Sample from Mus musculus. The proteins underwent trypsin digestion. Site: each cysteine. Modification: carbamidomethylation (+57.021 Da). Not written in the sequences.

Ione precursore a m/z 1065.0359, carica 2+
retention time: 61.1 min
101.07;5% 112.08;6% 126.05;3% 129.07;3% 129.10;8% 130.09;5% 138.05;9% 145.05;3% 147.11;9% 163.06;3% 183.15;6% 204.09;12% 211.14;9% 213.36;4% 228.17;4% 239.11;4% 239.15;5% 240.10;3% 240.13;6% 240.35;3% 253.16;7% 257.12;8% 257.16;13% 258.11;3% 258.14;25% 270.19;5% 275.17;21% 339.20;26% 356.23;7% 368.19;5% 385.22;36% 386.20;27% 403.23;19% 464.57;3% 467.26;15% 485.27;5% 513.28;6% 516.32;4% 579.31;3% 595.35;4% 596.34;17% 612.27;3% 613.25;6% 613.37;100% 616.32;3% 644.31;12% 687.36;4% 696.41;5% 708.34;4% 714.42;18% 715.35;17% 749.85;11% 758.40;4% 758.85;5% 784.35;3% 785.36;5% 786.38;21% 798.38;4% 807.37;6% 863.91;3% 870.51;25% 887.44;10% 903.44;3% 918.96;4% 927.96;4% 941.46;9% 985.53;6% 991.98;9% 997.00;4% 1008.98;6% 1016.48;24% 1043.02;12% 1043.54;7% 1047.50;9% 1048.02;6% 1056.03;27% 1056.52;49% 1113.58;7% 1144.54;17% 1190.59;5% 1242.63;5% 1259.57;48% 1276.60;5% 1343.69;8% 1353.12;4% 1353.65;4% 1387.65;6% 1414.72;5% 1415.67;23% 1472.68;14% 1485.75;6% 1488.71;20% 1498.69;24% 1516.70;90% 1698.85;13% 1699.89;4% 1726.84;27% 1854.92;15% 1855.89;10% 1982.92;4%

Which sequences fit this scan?
IRDQMAATEQDK[Formyl]TPLQQK (very likely, 90%)

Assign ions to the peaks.
y5 613.37
b13 1516.70
precursor-NH3^2+ 1056.52
b11 1259.57
b3 385.22
y3-NH3 386.20
precursor-H2O^2+ 1056.03
b15 1726.84
internal PLQ 339.20
y2-NH3 258.14
y7 870.51
b9 1016.48
b13-H2O 1498.69
b12 1415.67
y2 275.17
b7 786.38
a13 1488.71
y3 403.23
y6 714.42
b6 715.35
b10 1144.54
y5-NH3 596.34
internal PLQQ 467.26
b16 1854.92
y2-H2O 257.16
a15 1698.85
b5 644.31
b13-H2O^2+ 749.85
b8 887.44
internal PL 211.14
y1 147.11
b17^2+ 991.98
y1-H2O 129.10
y11 1343.69
internal QQ 257.12
y9 1113.58
b2-NH3 253.16
y13 1485.75
internal PL-CO 183.15
y8 985.53
b14^2+ 807.37
b4 513.28
b3-NH3 368.19
y10 1242.63
immonium Q 101.07
y6-H2O 696.41
b2 270.19
b13^2+ 758.85
y12 1414.72
y1-NH3 130.09
a7 758.40
b12^2+ 708.34
b16^2+ 927.96
a6 687.36
b14-H2O^2+ 798.38
b16-H2O^2+ 918.96
y4 516.32
b15^2+ 863.91
a5 616.32